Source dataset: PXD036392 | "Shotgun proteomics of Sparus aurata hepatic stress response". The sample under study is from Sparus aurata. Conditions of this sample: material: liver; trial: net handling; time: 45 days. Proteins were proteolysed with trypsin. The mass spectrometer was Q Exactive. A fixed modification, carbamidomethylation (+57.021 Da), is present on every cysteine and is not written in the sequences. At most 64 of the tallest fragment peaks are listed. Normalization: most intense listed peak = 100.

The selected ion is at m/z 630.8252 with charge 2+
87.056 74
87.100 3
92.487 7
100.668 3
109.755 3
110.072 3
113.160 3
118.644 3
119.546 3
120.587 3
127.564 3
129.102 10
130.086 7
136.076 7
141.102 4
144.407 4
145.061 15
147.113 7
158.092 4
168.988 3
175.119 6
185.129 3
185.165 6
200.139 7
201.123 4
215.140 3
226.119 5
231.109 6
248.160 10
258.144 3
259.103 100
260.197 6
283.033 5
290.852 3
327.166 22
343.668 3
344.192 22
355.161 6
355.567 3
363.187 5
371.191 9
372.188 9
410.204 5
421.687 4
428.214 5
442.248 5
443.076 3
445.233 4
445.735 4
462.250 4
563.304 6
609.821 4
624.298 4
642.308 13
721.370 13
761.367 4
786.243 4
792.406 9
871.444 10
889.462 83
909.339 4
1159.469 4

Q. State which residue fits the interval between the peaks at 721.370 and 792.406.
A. The gap comes to 71.036. The residue that fits is alanine (A), residue mass 71.037.

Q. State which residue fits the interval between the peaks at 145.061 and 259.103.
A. Spacing 114.042 -> asparagine (N), residue mass 114.043.

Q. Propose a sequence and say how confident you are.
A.
1. SGNIPAGTTVDTK - confident

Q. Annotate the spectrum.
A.
87.056,immonium N
129.102,y1-H2O
130.086,y1-NH3
145.061,b2
147.113,y1
201.123,int(TV)
226.119,int(PAG)
231.109,a3
248.160,y2
259.103,b3
327.166,int(PAGT)
344.192,a4
355.161,b4-NH3
363.187,y3
372.188,b4
428.214,int(PAGTT)
445.233,y9 2+
445.735,y9 2+ M+1
563.304,y5
721.370,y7
792.406,y8
871.444,y9-H2O
889.462,y9

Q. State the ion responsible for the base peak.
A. It is b3 at m/z 259.103: the first 3 residues (SGN), charge 1+.

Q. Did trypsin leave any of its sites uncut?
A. No missed cleavages.